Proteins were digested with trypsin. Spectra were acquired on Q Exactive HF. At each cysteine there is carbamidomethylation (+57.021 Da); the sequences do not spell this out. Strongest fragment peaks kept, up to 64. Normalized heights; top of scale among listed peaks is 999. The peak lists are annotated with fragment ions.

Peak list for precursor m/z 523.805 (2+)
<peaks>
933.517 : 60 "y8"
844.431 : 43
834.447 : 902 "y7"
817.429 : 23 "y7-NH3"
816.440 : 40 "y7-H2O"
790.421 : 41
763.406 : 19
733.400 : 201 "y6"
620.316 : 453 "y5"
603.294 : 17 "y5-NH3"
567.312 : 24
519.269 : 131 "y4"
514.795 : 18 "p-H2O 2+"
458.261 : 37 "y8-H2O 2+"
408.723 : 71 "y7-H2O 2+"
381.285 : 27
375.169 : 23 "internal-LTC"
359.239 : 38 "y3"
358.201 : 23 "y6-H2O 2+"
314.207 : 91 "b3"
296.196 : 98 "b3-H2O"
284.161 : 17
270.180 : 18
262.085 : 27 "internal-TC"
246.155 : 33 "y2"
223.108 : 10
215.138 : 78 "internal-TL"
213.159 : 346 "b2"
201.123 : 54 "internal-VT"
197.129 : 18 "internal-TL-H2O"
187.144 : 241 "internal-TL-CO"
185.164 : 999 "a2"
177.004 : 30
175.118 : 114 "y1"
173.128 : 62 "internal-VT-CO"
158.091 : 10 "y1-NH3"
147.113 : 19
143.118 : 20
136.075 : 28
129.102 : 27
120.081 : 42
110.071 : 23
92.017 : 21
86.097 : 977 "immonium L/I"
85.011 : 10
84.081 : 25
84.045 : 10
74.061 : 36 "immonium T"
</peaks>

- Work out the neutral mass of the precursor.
  1045.595 Da = 2 × (m/z − 1.00728).

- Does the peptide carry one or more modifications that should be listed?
  No, there is none to report.

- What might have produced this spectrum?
  LVTLTCLAR
How sure: 99%

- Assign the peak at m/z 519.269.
  The signal at m/z 519.269 is annotated y4: the last 4 residues (CLAR), charge 1+.

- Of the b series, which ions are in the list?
  b2 and b3.